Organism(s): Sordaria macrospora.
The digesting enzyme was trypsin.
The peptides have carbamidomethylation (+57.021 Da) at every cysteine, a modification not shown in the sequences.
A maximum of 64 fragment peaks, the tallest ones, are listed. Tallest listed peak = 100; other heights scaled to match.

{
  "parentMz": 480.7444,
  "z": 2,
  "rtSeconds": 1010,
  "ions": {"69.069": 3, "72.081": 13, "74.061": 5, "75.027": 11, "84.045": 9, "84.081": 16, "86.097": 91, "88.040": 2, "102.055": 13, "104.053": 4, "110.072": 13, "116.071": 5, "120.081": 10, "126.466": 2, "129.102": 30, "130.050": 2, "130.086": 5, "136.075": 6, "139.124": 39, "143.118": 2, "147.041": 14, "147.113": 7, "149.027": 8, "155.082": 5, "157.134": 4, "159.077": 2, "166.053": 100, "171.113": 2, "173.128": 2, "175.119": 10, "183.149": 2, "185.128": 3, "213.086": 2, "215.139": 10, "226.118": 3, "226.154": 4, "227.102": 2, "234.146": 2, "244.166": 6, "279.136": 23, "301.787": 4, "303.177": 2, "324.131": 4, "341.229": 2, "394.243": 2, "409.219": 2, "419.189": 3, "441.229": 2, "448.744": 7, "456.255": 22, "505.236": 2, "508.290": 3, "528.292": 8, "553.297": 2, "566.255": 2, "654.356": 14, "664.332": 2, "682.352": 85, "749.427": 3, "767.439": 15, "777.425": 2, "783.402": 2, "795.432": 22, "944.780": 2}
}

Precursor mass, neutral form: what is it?
Applying (m/z − 1.00728) × 2 yields 959.474 Da.

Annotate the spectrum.
166.053: y1
279.136: y2
505.236: y4
185.128: b2
341.229: b3
456.255: b4
682.352: b6
795.432: b7
215.139: y2-CH4SO
783.402: y7-CH4SO
664.332: b6-H2O
777.425: b7-H2O
157.134: a2
654.356: a6
767.439: a7
448.744: precursor-CH4SO 2+
213.086: int(DP)
227.102: int(PE)
84.045: imm E-H2O
86.097: imm L/I
88.040: imm D
102.055: imm E
104.053: imm M

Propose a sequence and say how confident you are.
LARDPEIM(+15.99)
Match confidence: 0.98

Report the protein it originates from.
STI1 domain-containing protein (SMACR_01394, A0A8S8ZUE7), residues 521 to 528.

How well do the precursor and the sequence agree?
The expected m/z is 480.7446, making the error -0.4 ppm.